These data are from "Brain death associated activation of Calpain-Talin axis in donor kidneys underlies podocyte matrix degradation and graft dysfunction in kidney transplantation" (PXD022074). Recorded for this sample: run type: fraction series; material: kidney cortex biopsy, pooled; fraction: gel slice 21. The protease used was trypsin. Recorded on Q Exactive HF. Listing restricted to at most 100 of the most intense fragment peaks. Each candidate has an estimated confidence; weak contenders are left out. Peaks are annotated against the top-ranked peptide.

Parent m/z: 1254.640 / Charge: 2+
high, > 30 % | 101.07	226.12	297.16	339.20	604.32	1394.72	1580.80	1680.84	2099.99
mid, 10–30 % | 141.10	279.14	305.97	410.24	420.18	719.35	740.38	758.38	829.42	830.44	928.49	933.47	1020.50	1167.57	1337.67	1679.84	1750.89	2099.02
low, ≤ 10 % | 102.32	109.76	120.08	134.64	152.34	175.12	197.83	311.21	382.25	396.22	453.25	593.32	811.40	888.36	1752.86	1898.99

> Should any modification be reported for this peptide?
Yes, modified as follows: carbamidomethylation on C20.

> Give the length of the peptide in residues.
A total of 24 residues.

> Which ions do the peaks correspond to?
- y5, 604.32
- y13, 1394.72
- y14, 1580.80
- int PQ, 226.12
- Q immonium, 101.07
- int PQI, 339.20
- b3, 297.16
- y6, 719.35
- b4, 410.24
- y9, 1020.50
- y10, 1167.57
- y15, 1679.84
- y12, 1337.67
- y16, 1750.89
- y20, 2099.02
- b8, 758.38
- b9, 829.42
- b10, 928.49
- b3-H2O, 279.14
- y8, 933.47
- a2, 141.10
- b8-H2O, 740.38
- a4, 382.25
- int PQIG, 396.22
- y1, 175.12
- F immonium, 120.08
- b9-H2O, 811.40
- int PQIGG, 453.25

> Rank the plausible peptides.
APQIGGSFAVWGGLFSTIDC[+57.0215]GLVR
Probability correct: 0.99

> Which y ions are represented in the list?
y1, y5, y6, y8, y9, y10, y12, y13, y14, y15, y16 and y20.